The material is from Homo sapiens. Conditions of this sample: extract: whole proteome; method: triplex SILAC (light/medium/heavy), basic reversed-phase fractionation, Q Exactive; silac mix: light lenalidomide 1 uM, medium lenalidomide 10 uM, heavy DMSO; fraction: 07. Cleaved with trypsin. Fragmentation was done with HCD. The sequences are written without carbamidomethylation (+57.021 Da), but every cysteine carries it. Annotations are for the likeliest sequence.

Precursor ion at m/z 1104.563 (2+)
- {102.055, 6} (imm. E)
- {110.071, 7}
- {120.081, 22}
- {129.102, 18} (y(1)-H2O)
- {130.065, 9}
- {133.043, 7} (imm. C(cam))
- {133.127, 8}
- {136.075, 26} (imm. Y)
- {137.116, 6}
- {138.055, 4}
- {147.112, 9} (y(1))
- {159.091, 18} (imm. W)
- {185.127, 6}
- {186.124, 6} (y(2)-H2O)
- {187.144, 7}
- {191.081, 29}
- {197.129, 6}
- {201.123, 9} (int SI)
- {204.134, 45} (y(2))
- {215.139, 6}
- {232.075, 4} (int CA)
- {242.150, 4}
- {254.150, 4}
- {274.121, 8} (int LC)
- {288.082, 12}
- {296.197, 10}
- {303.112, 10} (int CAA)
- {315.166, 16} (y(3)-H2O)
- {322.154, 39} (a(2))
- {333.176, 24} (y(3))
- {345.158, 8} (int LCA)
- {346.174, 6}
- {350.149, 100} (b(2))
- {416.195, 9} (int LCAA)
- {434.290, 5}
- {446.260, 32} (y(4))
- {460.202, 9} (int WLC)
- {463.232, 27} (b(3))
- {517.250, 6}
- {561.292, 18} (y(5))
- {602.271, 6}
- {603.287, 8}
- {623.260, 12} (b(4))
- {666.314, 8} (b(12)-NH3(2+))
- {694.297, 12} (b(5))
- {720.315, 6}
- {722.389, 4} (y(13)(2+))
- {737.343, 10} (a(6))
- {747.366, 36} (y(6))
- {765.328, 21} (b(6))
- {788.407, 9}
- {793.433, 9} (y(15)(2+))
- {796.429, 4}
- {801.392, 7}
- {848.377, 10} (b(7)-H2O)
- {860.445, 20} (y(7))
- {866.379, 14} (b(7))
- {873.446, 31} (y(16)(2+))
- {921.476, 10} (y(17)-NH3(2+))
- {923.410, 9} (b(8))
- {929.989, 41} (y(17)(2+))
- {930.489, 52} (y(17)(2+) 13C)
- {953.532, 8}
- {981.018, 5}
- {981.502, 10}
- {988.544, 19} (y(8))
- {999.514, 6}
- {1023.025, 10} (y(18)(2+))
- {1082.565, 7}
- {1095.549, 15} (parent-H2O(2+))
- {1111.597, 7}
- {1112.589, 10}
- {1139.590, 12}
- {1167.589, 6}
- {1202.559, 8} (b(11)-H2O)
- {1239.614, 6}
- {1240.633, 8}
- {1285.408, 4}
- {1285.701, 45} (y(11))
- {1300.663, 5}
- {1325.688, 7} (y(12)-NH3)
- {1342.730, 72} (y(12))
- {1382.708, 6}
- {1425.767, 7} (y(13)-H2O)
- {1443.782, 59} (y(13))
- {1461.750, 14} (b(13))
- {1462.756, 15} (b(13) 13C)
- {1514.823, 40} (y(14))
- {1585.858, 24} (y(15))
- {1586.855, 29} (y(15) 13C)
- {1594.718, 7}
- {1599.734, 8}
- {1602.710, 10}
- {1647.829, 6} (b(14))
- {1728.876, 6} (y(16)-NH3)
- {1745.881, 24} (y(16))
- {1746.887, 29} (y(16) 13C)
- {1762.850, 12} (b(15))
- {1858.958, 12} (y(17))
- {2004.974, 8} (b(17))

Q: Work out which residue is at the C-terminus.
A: That is lysine (K).

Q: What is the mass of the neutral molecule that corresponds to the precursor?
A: That works out to 2207.111 Da: (m/z − 1.00728) × 2.

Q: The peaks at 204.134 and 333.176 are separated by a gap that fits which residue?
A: The gap equals 129.042 and corresponds to glutamate (E), which has a residue mass of 129.043.

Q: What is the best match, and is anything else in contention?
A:
  YWLCAATGPSIKIWDLEGK - 0.99

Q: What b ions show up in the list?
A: b2, b3, b4, b5, b6, b7, b8, b13, b14, b15 and b17.

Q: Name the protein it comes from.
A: Small ribosomal subunit protein RACK1 (RACK1, P63244), residues 246 to 264.

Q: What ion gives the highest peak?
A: The ion b(2) gives the peak at m/z 350.149; it corresponds to the first 2 residues (YW), charge 1+.

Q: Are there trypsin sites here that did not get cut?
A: It contains 1, located after K12.